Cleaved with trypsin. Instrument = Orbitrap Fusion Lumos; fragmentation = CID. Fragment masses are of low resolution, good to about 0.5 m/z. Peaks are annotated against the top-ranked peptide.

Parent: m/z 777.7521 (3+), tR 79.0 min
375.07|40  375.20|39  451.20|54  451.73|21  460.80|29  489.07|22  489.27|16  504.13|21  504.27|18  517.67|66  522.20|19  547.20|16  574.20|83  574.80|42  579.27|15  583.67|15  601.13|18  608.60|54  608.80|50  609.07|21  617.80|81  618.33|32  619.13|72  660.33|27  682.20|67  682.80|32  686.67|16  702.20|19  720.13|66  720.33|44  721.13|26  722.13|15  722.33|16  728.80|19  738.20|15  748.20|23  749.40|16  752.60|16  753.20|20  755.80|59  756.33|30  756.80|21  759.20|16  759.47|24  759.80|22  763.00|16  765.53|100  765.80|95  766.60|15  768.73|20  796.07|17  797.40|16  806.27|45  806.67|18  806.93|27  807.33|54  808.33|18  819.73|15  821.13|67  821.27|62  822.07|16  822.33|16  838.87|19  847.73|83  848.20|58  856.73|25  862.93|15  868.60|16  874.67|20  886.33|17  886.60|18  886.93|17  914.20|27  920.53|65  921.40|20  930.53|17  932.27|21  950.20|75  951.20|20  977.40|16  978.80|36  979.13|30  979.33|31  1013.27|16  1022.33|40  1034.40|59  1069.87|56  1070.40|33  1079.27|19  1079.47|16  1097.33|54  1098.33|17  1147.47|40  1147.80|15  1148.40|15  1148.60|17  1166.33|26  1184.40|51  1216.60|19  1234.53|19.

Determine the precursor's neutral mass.
The value is 2330.234 Da, the product of (m/z − 1.00728) and 3.

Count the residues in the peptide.
Its length is 17 residues.

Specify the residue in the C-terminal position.
That is arginine (R).

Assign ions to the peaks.
375.07 y3 +SLR; 504.13 y4 +E; 619.13 y5 +D; 720.13 y6 +T; 821.13 y7 +T; 950.20 y8 +E; 1097.33 y9 +F; 1184.40 y10 +S; 763.00 y14^2; 547.20 b1 +[TMTpro]-K[Glutaryl]; 660.33 b2 +L; 807.33 b3 +F; 920.53 b4 +I; 460.80 b4^2; 977.40 b5 +G; 489.27 b5^2; 1034.40 b6 +G; 517.67 b6^2; 1147.47 b7 +L; 574.20 b7^2; 1234.53 b8 +S; 617.80 b8^2; 755.80 b10^2 +FE; 806.27 b11^2 +T; 856.73 b12^2 +T; 978.80 b14^2 +DE; 1022.33 b15^2 +S; 601.13 y5-H2O; 702.20 y6-H2O; 808.33 b3+i; 921.40 b4+i; 951.20 y8+i; 1098.33 y9+i

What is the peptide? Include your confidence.
1. [TMTpro]-K[Glutaryl]LFIGGLSFETTDESLR, probability 90%

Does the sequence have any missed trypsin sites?
None present.

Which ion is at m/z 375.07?
For m/z 375.07, the assignment is y3: the last 3 residues (SLR), charge 1+.